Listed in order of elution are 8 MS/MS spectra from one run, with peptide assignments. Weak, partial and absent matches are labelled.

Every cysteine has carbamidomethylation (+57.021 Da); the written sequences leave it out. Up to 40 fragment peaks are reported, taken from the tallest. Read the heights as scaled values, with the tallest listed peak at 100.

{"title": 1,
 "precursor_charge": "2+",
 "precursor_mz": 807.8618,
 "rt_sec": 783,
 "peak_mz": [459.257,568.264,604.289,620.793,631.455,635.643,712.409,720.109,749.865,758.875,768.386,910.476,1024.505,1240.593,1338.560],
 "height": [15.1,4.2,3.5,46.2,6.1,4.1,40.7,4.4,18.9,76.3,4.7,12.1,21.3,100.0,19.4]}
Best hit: YISENES(ph)PRPSQK (fairly high)
Modifications: phosphorylation on S7 | Elemental formula: C65H104N19O27P | Calculated monoisotopic mass: 1613.7087 Da | Residues the ladder does not order: Y1-I2, S3-S7, P8-R9, P10-K13
Fragment matches: y4 459.257, y11-H3PO4(2+) 620.793, y6 712.409, precursor-H3PO4(2+) 758.875, y8-H3PO4 910.476, y9-H3PO4 1024.505, y11-H3PO4 1240.593, y11 1338.560

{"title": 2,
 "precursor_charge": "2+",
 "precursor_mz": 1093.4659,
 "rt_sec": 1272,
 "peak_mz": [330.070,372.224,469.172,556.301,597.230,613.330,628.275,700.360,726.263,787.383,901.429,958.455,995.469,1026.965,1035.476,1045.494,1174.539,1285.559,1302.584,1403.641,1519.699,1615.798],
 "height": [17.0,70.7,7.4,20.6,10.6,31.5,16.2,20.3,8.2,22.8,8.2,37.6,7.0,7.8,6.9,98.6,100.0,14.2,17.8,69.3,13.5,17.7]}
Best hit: LS(ph)VSSNDTQESGNSSGPSPGAK (low) / LSVS(ph)SNDTQESGNSSGPSPGAK (very low) / LSVSS(ph)NDTQESGNSSGPSPGAK (very low)
Fragment matches for the first candidate: y4 372.224, y6 556.301, y7 613.330, y8 700.360, y9 787.383, y10 901.429, y11 958.455, y12 1045.494, y13 1174.539, y14-NH3 1285.559, y14 1302.584, y15 1403.641

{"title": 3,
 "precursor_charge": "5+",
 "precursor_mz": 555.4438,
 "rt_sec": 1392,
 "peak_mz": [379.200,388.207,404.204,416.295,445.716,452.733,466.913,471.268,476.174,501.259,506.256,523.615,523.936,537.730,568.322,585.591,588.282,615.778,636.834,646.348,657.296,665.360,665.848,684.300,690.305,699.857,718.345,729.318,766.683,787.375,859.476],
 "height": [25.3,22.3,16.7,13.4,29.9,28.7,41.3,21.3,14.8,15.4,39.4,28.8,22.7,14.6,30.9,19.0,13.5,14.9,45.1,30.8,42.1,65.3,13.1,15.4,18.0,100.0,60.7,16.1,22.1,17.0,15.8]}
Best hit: NM(ox)VDLVNTHHLHS(ph)SSDDEDDRLK (very low) / NM(ox)VDLVNTHHLHSSS(ph)DDEDDRLK (very low) / NM(ox)VDLVNTHHLHSS(ph)SDDEDDRLK (very low) / NM(ox)VDLVNT(ph)HHLHSSSDDEDDRLK (very low)
Fragment matches for the first candidate: y6-H2O(2+) 379.200, y6(2+) 388.207, y3 416.295, y7(2+) 445.716, b4 476.174, y9-H2O(2+) 537.730, y5 646.348, y19(3+) 766.683

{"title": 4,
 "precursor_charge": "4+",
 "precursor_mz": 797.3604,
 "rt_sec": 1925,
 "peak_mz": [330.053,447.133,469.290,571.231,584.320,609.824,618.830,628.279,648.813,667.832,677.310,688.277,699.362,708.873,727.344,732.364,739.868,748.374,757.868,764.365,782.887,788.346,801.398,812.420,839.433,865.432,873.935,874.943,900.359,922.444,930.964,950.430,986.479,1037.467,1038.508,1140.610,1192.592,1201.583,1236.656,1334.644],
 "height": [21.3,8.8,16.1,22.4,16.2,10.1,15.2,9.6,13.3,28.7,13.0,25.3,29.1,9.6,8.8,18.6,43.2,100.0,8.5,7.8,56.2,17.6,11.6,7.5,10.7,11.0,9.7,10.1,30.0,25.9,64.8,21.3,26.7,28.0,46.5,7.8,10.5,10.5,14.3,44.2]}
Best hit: IQDSDEPDLSQNS(ph)ITGEHSQLLDDGHKK (fairly high)
Modifications: phosphorylation on S13 | Elemental formula: C128H205N38O55P | Calculated monoisotopic mass: 3185.4150 Da | Residues the ladder does not order: I1-E6, P7-D8, L9-S13, G16-H18, S19-L21, L22-D23, G25-K28
Fragment matches: internal-DSDE 447.133, y4 469.290, y5 584.320, b6 688.277, y13(2+) 732.364, y14(2+) 782.887, y7 812.420, y15(2+) 839.433, y16-H3PO4(2+) 873.935, b8 900.359, y17-H3PO4(2+) 930.964, y19-H3PO4(2+) 1038.508, y10 1140.610

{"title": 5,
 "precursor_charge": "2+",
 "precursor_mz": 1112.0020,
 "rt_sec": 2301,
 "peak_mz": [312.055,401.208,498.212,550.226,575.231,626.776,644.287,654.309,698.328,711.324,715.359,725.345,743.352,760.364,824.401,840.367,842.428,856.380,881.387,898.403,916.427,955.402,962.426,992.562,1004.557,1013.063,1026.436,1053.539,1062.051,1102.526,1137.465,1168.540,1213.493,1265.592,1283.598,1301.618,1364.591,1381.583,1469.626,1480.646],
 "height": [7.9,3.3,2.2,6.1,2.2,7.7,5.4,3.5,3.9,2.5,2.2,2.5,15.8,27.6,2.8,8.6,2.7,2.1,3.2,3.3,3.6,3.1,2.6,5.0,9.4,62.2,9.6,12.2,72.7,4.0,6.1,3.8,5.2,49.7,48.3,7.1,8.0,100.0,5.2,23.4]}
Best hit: ASEIDQVVPAAQSS(ph)PINCEK (medium) / ASEIDQVVPAAQS(ph)SPINCEK (very low)
Fragment matches for the first candidate: b4 401.208, b5-H2O 498.212, y4 550.226, b6 644.287, a7 715.359, b7-H2O 725.345, b7 743.352, y6 760.364, b8-H2O 824.401, b8 842.428, y8-H3PO4 916.427, y10 1213.493, y12-H3PO4 1283.598, y12 1381.583, y13 1480.646

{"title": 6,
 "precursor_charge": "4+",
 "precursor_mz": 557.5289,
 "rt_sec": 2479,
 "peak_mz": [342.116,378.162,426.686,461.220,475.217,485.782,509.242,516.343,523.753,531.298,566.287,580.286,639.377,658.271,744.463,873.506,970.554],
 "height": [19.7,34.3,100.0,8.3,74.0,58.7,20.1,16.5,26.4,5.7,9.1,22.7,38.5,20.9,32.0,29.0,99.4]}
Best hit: GPRT(ph)PS(ph)PPPPIPEDIALGKK (fairly high)
Modifications: phosphorylation on T4 and phosphorylation on S6 | Elemental formula: C94H157N25O33P2 | Calculated monoisotopic mass: 2226.0851 Da | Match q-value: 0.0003 | Residues the ladder does not order: G1-P8, P9-I11, D14-K20
Fragment matches: b7-H3PO4(2+) 378.162, b9-H3PO4(2+) 475.217, y9(2+) 485.782, b11-H3PO4(2+) 580.286, y12(2+) 639.377, b6-H3PO4 658.271, y7 744.463, y8 873.506, y9 970.554

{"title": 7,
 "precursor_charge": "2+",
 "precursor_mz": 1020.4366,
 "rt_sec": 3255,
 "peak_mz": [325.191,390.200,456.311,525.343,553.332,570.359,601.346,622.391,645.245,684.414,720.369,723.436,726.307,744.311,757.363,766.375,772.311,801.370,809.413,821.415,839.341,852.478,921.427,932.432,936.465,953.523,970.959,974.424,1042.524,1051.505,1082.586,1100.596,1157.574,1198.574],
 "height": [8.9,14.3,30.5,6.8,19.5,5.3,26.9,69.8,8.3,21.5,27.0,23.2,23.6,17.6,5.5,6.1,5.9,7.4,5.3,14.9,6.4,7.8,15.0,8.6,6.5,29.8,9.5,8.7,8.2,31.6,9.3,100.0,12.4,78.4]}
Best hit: ANSTS(ph)DSVFTETPS(ph)PVLK (very low) / ANS(ph)TSDSVFTETPS(ph)PVLK (very low) / ANST(ph)SDSVFTETPS(ph)PVLK (very low) / ANSTSDS(ph)VFTETPS(ph)PVLK (very low)
Fragment matches for the first candidate: y5-H3PO4 525.343, y6-H3PO4 622.391, b7-H3PO4 645.245, y6 720.369, y7-H3PO4 723.436, b8-H3PO4 744.311, y7 821.415, y8-H3PO4 852.478, y9-H3PO4 953.523, y9 1051.505, y10-H3PO4 1100.596, y10 1198.574

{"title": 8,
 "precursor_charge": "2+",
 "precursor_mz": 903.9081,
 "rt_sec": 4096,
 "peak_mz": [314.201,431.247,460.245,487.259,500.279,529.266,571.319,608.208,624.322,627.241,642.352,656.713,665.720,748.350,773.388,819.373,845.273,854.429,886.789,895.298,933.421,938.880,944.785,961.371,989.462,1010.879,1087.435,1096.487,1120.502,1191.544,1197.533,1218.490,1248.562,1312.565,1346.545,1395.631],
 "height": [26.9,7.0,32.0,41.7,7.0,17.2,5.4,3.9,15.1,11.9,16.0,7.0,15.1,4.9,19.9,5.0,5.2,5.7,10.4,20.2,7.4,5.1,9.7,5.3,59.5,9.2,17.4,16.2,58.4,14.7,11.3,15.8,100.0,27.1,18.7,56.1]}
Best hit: SLLFGAMSEMIS(ph)PSEK (fairly high)
Modifications: phosphorylation on S12 | Elemental formula: C75H124N17O28PS2 | Calculated monoisotopic mass: 1805.7981 Da | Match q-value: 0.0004 | Residues the ladder does not order: S1-L3, G5-A6, S8-I11, P13-K16
Fragment matches: b3 314.201, y4 460.245, b5-H2O 500.279, y5-H3PO4 529.266, b6-H2O 571.319, y5 627.241, y6-H3PO4 642.352, y7-H3PO4 773.388, y9-H3PO4 989.462, y9 1087.435, y10-H3PO4 1120.502, y11-H3PO4 1191.544, y10 1218.490, y12-H3PO4 1248.562, y12 1346.545, y13-H3PO4 1395.631

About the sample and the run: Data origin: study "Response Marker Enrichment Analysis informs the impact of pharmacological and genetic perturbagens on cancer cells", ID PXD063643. Sampled organism(s): Homo sapiens. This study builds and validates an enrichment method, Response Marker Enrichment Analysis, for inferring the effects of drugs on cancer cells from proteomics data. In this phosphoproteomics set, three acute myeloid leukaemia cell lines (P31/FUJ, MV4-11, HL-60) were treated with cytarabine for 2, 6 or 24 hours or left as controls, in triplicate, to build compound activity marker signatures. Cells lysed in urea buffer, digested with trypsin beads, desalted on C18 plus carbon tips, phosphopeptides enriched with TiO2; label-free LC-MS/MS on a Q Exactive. Sample conditions: strain: P31/FUJ; material: acute myeloid leukaemia cell line cells; health: acute myeloid leukaemia; treatment: cytarabine; dose: 2 µM; time: 24 h; extract: phosphopeptide enrichment (TiO2). Proteolysis was carried out with trypsin. Measured on Q Exactive.